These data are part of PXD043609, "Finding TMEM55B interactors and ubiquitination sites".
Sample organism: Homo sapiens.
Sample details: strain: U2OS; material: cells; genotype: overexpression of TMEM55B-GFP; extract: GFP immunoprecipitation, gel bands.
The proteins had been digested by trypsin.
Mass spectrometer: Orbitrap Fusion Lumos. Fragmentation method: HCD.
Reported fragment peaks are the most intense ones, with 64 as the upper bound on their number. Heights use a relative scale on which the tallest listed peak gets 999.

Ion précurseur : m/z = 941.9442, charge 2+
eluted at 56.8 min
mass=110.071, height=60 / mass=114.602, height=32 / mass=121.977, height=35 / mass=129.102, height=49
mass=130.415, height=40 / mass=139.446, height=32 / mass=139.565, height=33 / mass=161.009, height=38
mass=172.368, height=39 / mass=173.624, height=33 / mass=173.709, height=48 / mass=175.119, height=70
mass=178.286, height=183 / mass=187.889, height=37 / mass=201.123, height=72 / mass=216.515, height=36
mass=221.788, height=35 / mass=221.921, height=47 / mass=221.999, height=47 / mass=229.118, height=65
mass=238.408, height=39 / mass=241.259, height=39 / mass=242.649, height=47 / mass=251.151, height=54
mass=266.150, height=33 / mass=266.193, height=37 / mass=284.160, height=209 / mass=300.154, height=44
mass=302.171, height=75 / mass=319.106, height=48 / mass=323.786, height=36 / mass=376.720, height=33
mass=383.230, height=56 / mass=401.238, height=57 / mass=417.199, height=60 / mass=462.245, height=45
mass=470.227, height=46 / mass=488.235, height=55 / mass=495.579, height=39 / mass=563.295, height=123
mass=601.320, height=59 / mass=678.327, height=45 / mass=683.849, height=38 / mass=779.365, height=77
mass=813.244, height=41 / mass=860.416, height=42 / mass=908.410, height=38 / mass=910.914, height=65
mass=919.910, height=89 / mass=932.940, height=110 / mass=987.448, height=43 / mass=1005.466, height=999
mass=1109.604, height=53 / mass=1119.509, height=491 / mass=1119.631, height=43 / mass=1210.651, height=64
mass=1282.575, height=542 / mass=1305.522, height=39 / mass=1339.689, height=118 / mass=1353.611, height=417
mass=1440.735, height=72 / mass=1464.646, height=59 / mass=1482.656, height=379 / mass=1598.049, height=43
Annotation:
| m/z | ion |
|---|---|
| 175.119 | y(1) |
| 201.123 | b(2) |
| 229.118 | internal VE |
| 284.160 | b(3)-H2O |
| 300.154 | internal VEA |
| 302.171 | b(3) |
| 383.230 | b(4)-H2O |
| 401.238 | b(4) |
| 417.199 | internal STVE |
| 462.245 | y(3) |
| 563.295 | y(4) |
| 601.320 | b(6) |
| 678.327 | y(5) |
| 779.365 | y(6) |
| 860.416 | b(8)-H2O |
| 908.410 | y(7) |
| 932.940 | prec-H2O^2 |
| 987.448 | y(8)-H2O |
| 1005.466 | y(8) |
| 1119.509 | y(9) |
| 1282.575 | y(10) |
| 1353.611 | y(11) |
| 1464.646 | y(12)-H2O |
| 1482.656 | y(12) |
Peptide candidates: {"LSTVEAYNPETDTWTR": 0.99}
Modifications: none | Intensity explained: 68% | Protein match: Kelch-like protein 18 (KLHL18, O94889) | Residues: 350-365 | Species: Homo sapiens | Stretches of unproven order: L1-S2, W14-T15